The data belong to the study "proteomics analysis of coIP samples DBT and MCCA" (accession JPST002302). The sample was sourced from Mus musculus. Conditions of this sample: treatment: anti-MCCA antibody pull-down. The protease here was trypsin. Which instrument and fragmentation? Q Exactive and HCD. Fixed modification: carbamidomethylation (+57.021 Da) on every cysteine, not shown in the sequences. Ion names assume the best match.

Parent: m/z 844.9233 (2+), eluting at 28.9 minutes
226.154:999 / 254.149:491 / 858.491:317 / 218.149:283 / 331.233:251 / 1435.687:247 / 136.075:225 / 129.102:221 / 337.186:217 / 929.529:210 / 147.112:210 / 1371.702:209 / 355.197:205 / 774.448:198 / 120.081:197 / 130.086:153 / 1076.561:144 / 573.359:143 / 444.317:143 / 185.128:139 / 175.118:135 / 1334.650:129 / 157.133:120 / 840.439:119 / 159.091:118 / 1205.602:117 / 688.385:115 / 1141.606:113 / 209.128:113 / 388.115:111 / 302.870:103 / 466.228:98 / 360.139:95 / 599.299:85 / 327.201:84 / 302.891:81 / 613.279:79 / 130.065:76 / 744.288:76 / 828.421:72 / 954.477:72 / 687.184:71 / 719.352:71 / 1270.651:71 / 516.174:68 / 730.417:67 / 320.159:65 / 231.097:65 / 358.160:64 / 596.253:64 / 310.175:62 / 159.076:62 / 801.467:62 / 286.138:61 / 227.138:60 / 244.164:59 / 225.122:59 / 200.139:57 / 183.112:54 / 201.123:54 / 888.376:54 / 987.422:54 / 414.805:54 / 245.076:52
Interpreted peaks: 147.112 -> y1, 218.149 -> y2, 331.233 -> y3, 444.317 -> y4, 573.359 -> y5, 688.385 -> y6, 801.467 -> y7, 858.491 -> y8, 929.529 -> y9, 1076.561 -> y10, 1205.602 -> y11, 1334.650 -> y12, 1435.687 -> y13, 254.149 -> b2, 355.197 -> b3, 613.279 -> b5, 888.376 -> b8, 129.102 -> y1-H2O, 130.086 -> y1-NH3, 200.139 -> y2-H2O, 201.123 -> y2-NH3, 1141.606 -> y11-CH4SO, 1270.651 -> y12-CH4SO, 1371.702 -> y13-CH4SO, 337.186 -> b3-H2O, 466.228 -> b4-H2O, 596.253 -> b5-NH3, 226.154 -> a2, 327.201 -> a3, 157.133 -> int IA-CO, 185.128 -> int IA, 231.097 -> int TE, 245.076 -> int DE, 286.138 -> int GLD, 358.160 -> int LDE, 360.139 -> int TEE
Matches: {"(+26)-NLTEEM(ox)AGLDEIIAK": "highly likely"}
Precursor error: -1.1 ppm; Backbone bonds with an ion: 13 of 14; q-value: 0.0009; Organism: Mus musculus